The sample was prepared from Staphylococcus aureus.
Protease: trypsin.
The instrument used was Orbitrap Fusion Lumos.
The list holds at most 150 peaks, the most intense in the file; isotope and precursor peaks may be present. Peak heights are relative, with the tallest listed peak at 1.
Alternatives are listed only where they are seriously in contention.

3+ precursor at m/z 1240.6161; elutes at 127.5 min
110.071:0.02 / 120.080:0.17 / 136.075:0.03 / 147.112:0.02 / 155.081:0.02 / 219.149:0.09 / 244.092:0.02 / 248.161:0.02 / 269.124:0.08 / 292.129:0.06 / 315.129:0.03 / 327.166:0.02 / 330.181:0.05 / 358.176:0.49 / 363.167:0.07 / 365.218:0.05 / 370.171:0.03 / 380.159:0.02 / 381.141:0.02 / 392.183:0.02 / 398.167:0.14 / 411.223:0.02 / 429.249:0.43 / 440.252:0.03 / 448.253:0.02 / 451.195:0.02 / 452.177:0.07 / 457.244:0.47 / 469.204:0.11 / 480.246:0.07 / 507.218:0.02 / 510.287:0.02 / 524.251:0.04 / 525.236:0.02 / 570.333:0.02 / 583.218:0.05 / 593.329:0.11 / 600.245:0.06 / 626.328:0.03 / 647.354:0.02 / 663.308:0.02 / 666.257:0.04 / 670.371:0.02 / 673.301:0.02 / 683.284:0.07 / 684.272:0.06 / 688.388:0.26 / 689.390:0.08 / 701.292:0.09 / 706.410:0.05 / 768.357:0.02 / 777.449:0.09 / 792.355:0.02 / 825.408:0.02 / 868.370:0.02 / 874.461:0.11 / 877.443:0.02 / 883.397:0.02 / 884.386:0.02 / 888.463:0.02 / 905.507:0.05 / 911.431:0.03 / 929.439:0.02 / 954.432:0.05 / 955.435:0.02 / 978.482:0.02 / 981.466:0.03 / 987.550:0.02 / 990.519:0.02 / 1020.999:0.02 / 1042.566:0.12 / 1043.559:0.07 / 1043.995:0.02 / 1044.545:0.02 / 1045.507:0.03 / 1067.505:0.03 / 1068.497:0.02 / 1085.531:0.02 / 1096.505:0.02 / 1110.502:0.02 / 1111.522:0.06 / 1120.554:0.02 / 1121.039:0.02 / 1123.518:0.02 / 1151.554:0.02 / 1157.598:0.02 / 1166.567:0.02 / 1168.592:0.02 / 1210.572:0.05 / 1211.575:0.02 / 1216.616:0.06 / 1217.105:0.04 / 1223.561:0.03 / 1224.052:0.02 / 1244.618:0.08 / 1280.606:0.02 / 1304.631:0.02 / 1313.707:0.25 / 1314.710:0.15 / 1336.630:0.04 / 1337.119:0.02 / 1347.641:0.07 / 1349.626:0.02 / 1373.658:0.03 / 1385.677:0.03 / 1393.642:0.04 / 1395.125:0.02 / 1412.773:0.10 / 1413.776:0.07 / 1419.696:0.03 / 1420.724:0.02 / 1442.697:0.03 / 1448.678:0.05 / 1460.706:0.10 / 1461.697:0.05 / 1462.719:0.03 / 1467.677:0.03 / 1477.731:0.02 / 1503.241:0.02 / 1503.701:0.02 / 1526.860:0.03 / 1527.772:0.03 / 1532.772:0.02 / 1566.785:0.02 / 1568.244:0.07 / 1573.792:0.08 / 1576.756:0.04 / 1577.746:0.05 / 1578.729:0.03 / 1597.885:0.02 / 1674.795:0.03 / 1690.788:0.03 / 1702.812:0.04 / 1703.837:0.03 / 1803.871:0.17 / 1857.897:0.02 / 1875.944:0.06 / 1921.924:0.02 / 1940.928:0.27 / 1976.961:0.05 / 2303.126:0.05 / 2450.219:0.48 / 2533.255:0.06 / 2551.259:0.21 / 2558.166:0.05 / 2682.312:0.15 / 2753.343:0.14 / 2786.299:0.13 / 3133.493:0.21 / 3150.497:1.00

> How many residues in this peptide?
It contains 34 residues.

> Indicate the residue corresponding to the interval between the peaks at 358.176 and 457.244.
The distance between the peaks is 99.068, which fits the residue mass of valine (V), 99.068.

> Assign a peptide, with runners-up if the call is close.
[-17.0265]-QVFVIPGNEAMTPIAEVHTEISESDHQAILDFAK [high]

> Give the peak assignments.
110.07,imm. H
120.08,imm. F
147.11,y_1
155.08,int(PG)
244.09,int(NE)
269.12,int(PGN)
315.13,int(NEA)
330.18,a_3
358.18,b_3
365.22,y_3
398.17,int(PGNE)
411.22,int(PIAE)
429.25,a_4
457.24,b_4
469.20,int(PGNEA)
480.25,y_4
570.33,b_5
593.33,y_5
600.25,int(PGNEAM)
647.35,int(PIAEVH)
706.41,y_6
777.45,y_7
905.51,y_8
1042.57,y_9
1120.55,y_20^2
1151.55,b_11-H2O
1157.60,y_10
1216.62,y_22-H2O^2
1244.62,y_11
1373.66,y_12
1442.70,y_13-H2O
1460.71,y_13
1461.70,y_13 isotope
1573.79,y_14
1702.81,y_15
1803.87,y_16
1940.93,y_17
2450.22,y_22
2533.26,y_23-H2O
2551.26,y_23
2682.31,y_24
2753.34,y_25
3133.49,y_29-NH3
3150.50,y_29

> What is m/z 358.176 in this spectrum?
Assignment for m/z 358.176: b_3, i.e. the first 3 residues (QVF), charge 1+.

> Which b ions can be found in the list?
b3, b4 and b5.